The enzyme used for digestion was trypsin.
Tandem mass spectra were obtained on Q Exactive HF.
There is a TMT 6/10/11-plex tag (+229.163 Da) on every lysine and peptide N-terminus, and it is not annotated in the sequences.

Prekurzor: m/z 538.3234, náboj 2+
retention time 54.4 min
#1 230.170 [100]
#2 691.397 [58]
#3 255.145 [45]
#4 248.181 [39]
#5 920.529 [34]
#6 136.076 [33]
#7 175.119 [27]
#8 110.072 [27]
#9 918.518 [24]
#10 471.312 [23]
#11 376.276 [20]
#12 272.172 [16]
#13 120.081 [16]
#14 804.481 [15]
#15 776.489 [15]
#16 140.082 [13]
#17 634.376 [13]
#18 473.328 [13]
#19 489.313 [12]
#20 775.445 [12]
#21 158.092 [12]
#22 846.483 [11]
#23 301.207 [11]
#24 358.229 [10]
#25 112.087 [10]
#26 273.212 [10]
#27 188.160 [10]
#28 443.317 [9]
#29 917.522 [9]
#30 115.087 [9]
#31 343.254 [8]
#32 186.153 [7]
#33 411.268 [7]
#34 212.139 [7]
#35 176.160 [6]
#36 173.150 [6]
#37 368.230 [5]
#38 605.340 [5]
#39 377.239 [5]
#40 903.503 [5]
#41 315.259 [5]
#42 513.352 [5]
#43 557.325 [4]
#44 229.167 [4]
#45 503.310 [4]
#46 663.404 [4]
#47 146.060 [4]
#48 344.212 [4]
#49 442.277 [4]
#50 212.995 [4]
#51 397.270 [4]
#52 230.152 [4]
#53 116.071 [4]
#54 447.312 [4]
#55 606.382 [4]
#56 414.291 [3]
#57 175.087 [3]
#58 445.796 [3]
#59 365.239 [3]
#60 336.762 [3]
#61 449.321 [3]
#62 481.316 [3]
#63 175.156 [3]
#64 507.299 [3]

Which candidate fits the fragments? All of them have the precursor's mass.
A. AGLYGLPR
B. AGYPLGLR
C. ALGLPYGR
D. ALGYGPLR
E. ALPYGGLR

AGLYGLPR, listed as A.

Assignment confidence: very high
Ions assigned: 112.087 = R-NH3 immonium | 136.076 = Y immonium | 158.092 = y1-NH3 | 175.119 = y1 | 230.170 = cleaved tag | 255.145 = y2-NH3 | 272.172 = y2 | 273.212 = a1 | 301.207 = b1 | 358.229 = b2 | 368.230 = y3-NH3 | 442.277 = y4 | 443.317 = a3 | 471.312 = b3 | 605.340 = y5 | 606.382 = a4 | 634.376 = b4 | 663.404 = a5 | 691.397 = b5 | 775.445 = y7 | 776.489 = a6 | 804.481 = b6